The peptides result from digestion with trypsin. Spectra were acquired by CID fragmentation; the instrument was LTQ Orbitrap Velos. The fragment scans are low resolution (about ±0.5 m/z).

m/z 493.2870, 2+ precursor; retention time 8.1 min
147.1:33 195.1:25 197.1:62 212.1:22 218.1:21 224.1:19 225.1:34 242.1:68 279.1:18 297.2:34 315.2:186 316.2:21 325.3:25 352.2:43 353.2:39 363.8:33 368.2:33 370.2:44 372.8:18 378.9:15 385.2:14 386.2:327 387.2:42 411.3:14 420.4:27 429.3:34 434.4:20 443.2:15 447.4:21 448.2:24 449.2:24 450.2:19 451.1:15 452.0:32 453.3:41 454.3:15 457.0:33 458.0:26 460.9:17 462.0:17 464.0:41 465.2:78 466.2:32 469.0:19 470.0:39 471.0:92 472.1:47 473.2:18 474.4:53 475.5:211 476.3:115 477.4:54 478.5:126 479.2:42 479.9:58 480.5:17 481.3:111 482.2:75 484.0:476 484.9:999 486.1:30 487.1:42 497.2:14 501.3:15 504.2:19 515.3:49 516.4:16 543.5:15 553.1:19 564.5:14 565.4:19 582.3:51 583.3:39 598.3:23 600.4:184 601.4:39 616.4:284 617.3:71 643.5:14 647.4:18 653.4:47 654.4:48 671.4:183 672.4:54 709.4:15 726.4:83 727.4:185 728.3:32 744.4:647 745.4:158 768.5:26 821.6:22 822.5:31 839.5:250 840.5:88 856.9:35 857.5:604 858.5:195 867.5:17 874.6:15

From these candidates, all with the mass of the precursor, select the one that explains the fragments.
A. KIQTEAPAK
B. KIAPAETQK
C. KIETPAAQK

KIQTEAPAK, choice A. The matched b and y ions number 19 for A, 9 for B and 9 for C.

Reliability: 99%
Matched peaks: 147.1 is y1, 218.1 is y2, 225.1 is b2-17, 242.1 is b2, 297.2 is y3-18, 315.2 is y3, 352.2 is b3-18, 370.2 is b3, 386.2 is y4, 387.2 is y4 13C, 453.3 is b4-18, 484.0 is precursor-18^2+, 515.3 is y5, 516.4 is y5 13C, 582.3 is b5-18, 598.3 is y6-18, 600.4 is b5, 601.4 is b5 13C, 616.4 is y6, 617.3 is y6 13C, 653.4 is b6-18, 654.4 is b6-17, 671.4 is b6, 672.4 is b6 13C, 726.4 is y7-18, 727.4 is y7-17, 728.3 is y7-17 13C, 744.4 is y7, 745.4 is y7 13C, 768.5 is b7, 821.6 is b8-18, 822.5 is b8-17, 839.5 is b8, 857.5 is y8, 858.5 is y8 13C